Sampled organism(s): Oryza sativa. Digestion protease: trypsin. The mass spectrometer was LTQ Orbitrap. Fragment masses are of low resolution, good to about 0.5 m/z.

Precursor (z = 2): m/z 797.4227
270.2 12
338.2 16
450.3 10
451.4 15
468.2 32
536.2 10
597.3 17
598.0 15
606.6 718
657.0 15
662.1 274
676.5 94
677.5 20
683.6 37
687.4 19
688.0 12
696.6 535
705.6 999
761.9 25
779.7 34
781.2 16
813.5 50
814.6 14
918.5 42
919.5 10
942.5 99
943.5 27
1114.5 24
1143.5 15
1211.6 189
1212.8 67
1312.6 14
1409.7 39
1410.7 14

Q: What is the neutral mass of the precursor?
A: Using (m/z − 1.00728) × 2, the mass is 1592.831 Da.

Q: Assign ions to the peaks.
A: 338.2 y2 +YR, 676.5 y5 +PKI, 813.5 y6 +H, 942.5 y7 +E, 1114.5 y9 +GD, 1211.6 y10 +P, 606.6 y10++, 1409.7 y12 +PT, 705.6 y12++, 761.9 y13++ +L, 918.5 b9, 696.6 y12-H2O++, 677.5 y5 iso1, 814.6 y6 iso1, 919.5 b9 iso1, 943.5 y7 iso1, 1212.8 y10 iso1, 1410.7 y12 iso1

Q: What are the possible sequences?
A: ALPTPGDEHPKIYR 99%

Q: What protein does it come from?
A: 60S ribosomal protein L18a (OsJ_02939, B9EYI2), residues 15 to 28; the same sequence is also encoded elsewhere (other genes: 3).